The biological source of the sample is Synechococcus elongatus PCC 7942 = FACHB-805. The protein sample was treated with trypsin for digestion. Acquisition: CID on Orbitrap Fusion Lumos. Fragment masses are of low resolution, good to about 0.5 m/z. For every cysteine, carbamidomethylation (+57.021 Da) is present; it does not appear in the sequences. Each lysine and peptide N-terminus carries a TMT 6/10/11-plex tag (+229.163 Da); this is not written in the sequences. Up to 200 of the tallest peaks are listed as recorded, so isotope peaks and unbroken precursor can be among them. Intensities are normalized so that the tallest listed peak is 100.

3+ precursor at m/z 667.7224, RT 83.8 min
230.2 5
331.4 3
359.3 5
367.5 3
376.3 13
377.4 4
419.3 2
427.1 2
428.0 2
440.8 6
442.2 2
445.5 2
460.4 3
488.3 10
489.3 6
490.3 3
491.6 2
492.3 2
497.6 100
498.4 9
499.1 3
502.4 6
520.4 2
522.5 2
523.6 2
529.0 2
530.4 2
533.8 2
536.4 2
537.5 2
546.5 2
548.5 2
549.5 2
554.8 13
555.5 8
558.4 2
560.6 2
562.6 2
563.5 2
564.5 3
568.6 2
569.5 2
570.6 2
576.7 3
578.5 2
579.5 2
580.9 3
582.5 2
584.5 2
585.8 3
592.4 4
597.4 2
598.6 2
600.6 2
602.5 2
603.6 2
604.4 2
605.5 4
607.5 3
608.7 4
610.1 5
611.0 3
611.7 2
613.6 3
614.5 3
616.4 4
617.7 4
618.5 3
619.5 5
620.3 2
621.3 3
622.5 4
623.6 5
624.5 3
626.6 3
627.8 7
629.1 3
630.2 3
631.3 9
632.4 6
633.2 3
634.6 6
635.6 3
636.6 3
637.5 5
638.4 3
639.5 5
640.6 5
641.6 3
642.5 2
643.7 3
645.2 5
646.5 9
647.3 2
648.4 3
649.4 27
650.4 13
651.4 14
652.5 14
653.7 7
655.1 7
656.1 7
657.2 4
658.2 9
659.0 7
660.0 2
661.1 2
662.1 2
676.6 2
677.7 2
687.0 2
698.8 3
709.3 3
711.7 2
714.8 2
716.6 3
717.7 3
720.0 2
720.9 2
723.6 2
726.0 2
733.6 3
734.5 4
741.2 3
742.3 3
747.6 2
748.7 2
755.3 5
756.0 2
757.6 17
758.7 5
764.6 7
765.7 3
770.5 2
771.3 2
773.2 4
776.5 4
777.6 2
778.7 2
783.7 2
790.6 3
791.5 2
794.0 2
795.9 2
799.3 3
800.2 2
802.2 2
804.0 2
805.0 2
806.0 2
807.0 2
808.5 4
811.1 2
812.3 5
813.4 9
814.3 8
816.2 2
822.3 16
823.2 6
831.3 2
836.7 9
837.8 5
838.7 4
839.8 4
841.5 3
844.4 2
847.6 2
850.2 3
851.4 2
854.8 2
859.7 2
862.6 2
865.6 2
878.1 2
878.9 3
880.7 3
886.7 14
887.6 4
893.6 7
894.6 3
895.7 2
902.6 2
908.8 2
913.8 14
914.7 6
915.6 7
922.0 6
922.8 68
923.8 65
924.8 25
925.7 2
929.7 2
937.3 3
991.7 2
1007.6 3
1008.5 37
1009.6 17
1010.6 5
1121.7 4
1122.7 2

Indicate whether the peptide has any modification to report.
No.

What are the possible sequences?
EEYIEDLFKK (99%)

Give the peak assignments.
y_1 = 376.3 | y_1 isotope = 377.4 | b_2 = 488.3 | y_4^2+ = 497.6 | y_5^2+ = 554.8 | b_3 = 651.4 | y_2 = 733.6 | y_8^2+ = 757.6 | y_9^2+ = 822.3 | y_3 = 880.7 | b_5 = 893.6 | b_5 isotope = 894.6 | b_6 = 1008.5 | b_6 isotope = 1009.6 | b_7 = 1121.7 | b_7 isotope = 1122.7

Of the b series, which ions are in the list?
b2, b3, b5, b6 and b7.

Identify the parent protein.
Glutamate-ammonia ligase, glutamine synthetase type III (Synpcc7942_0169, Q31RW8), residues 571 to 580; the same sequence is also encoded elsewhere (other genes: 1).

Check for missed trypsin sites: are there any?
1, C-terminal to K9.